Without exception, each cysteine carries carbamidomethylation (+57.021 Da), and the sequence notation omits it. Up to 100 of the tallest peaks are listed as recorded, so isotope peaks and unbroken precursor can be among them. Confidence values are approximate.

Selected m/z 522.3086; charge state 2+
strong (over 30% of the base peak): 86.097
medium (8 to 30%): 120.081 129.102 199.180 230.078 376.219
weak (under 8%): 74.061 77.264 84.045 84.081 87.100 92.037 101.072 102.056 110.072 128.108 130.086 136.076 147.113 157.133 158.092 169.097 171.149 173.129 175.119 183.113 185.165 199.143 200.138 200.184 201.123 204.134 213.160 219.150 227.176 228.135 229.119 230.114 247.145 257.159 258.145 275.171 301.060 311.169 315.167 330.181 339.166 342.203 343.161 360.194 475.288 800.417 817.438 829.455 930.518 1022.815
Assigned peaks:
147.113 → y1 +K
275.171 → y2 +Q
376.219 → y3 +T
475.288 → y4 +V
817.438 → y7 +DNI
930.518 → y8 +L
227.176 → b2 +IL
342.203 → b3 +D
129.102 → y1-18
130.086 → y1-17
257.159 → y2-18
258.145 → y2-17
800.417 → y7-17
199.180 → a2
173.129 → internal-VT-28
183.113 → internal-VT-18
185.165 → internal-IV-28
200.138 → internal-NI-28
201.123 → internal-VT
213.160 → internal-IV
228.135 → internal-NI
229.119 → internal-LD
230.078 → internal-DN
230.114 → internal-TQ
343.161 → internal-LDN
74.061 → T immonium
84.045 → Q-17 immonium
84.081 → K-17 immonium
86.097 → L/I immonium
101.072 → Q immonium
87.100 → L/I immonium iso1
200.184 → a2 iso1
Candidate: ILDNIVTQK
Assignment confidence: 99%
Mods: none; Elemental formula: C46H82N12O15; Calculated mass: 1042.6023 Da; Bond coverage: 7 of 8; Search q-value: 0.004

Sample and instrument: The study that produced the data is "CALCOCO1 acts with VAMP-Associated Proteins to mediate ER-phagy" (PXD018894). Species: Homo sapiens. Sample details: strain: Flp-In T-REx HEK293; material: cell lysate; genotype: stable expression of EGFP-CALCOCO1; treatment: bait: EGFP-CALCOCO1; extract: GFP immunoprecipitate. Proteins were subjected to digestion with trypsin. Spectra were acquired by HCD fragmentation; the instrument was Q Exactive.